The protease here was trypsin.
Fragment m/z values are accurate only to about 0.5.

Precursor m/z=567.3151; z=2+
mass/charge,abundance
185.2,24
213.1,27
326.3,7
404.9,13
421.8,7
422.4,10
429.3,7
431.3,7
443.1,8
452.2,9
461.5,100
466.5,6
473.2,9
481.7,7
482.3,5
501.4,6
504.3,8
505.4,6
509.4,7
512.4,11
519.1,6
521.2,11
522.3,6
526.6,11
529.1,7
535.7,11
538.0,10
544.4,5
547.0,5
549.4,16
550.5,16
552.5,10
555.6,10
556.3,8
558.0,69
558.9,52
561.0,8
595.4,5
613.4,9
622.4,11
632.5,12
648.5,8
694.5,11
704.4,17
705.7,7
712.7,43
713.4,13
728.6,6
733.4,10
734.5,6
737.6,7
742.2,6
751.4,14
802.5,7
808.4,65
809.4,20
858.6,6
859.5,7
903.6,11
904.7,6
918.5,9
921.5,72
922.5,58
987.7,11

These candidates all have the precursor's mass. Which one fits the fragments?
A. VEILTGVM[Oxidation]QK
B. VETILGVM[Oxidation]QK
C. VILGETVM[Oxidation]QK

VILGETVM[Oxidation]QK, choice C. Matched b and y ions per candidate: 7 for A, 8 for B and 15 for C.

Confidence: 99%
Explained peaks: a2 = 185.2 | b2 = 213.1 | b3 = 326.3 | y7++ = 404.9 | y3 = 422.4 | y8++ = 461.5 | y4-NH3 = 504.3 | b5 = 512.4 | y4 = 521.2 | precursor-H2O++ = 558.0 | b6-H2O = 595.4 | b6 = 613.4 | y5 = 622.4 | b7-H2O = 694.5 | b7 = 712.7 | y6-H2O = 733.4 | y6 = 751.4 | y7 = 808.4 | y7 13C = 809.4 | b8 = 859.5 | y8-H2O = 903.6 | y8-H2O 13C = 904.7 | y8 = 921.5 | b9 = 987.7